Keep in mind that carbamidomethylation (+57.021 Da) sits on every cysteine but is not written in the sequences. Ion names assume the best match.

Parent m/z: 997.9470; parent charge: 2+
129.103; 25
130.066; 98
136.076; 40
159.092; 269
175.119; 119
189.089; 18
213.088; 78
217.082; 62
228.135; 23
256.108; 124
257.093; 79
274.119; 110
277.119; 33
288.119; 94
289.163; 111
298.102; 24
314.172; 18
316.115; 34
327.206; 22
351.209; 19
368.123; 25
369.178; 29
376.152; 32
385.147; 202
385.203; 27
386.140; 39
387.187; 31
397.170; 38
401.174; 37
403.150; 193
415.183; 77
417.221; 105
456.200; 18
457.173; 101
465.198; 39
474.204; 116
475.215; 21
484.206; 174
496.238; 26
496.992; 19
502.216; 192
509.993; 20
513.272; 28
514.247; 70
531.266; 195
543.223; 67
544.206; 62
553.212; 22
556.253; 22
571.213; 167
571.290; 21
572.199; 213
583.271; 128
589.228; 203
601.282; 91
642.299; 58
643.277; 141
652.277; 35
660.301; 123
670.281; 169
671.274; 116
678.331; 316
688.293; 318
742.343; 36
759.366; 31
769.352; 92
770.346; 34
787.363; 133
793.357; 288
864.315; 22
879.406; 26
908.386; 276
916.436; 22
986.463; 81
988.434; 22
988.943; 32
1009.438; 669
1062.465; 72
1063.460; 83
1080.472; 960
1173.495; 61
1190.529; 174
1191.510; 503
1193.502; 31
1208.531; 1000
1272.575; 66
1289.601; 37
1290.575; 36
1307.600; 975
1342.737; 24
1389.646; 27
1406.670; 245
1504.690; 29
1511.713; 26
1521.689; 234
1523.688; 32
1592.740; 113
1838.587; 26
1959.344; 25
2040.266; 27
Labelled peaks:
y(1) +R: 175.119
y(2) +N: 289.163
y(3) +Q: 417.221
y(4) +N: 531.266
y(5) +F: 678.331
y(6) +D: 793.357
y(7) +D: 908.386
y(8) +T: 1009.438
y(9) +A: 1080.472
y(10) +Q: 1208.531
y(11) +V: 1307.600
y(12) +V: 1406.670
y(13) +D: 1521.689
y(14) +A: 1592.740
b(2) +WS: 274.119
b(4) +EA: 474.204
b(5) +D: 589.228
b(6) +V: 688.293
b(7) +V: 787.363
b(9) +QA: 986.463
y(9)-H2O: 1062.465
y(10)-H2O: 1190.529
y(10)-NH3: 1191.510
y(11)-H2O: 1289.601
y(11)-NH3: 1290.575
y(12)-NH3: 1389.646
b(2)-H2O: 256.108
b(3)-H2O: 385.147
b(5)-H2O: 571.213
b(6)-H2O: 670.281
b(7)-H2O: 769.352
a(6): 660.301
a(7): 759.366
precursor-H2O++: 988.943
internal SE-CO: 189.089
internal SE: 217.082
internal VQ: 228.135
internal SEA: 288.119
internal EAD-H2O: 298.102
internal DVV: 314.172
internal EAD: 316.115
internal VVQ: 327.206
internal SEAD: 403.150
internal EADV: 415.183
immonium W: 159.092
y(9)-H2O 13C: 1063.460
Proposed peptides:
1. WSEADVVQATDDFNQNR	99%
Modified residues: none; Chemical formula: C84H123N25O32; Explained intensity: 77%; Bond coverage: 15 of 16; Protein match: Interleukin-1 receptor-associated kinase-like 2 (IRAK2, O43187); Organism: Homo sapiens; Observed mass: 1993.879 Da

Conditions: Biological source: Homo sapiens. Fragmentation type: HCD.